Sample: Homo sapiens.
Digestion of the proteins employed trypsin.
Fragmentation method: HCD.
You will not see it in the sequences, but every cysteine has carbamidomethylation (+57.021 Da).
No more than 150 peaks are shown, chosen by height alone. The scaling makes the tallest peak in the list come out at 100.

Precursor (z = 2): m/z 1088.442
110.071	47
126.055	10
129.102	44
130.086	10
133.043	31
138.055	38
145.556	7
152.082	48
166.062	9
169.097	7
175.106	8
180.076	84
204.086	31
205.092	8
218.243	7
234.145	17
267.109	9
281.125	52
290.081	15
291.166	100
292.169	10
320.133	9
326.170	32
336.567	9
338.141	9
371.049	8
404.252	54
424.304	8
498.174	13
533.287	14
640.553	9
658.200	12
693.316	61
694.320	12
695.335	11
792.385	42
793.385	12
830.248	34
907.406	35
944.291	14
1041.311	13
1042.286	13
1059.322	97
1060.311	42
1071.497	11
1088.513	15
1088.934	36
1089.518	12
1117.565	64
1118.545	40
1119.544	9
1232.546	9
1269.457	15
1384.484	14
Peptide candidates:
1. (+42.01)-HTGCCGDNDPIDVCEIGSK (prob. 99%)
Formula: C85H134N26O35S3
Intensity explained: 74%
Cleavages seen: 15 of 18
Protein match: Inorganic pyrophosphatase (PPA1, Q15181)
Protein positions: 110-128
Protein's organism: Homo sapiens
Neutral mass: 2174.869 Da
Order taken from the database: G6-D7, P10-I11, S18-K19
Peak identities: [(110.071, "imm(H)"), (129.102, "y1-18"), (130.086, "y1-17"), (133.043, "imm(C(cam))"), (152.082, "a1"), (180.076, "b1"), (234.145, "y2"), (281.125, "b2"), (290.081, "internal CE"), (291.166, "y3"), (292.169, "y3 13C"), (320.133, "b3-18"), (326.170, "internal DPI"), (338.141, "b3"), (404.252, "y4"), (498.174, "b4"), (533.287, "y5"), (658.200, "b5"), (693.316, "y6"), (694.320, "y6 13C"), (792.385, "y7"), (793.385, "y7 13C"), (830.248, "b7"), (907.406, "y8"), (944.291, "b8"), (1041.311, "b9-18"), (1042.286, "b9-17"), (1059.322, "b9"), (1117.565, "y10"), (1269.457, "b11"), (1384.484, "b12")]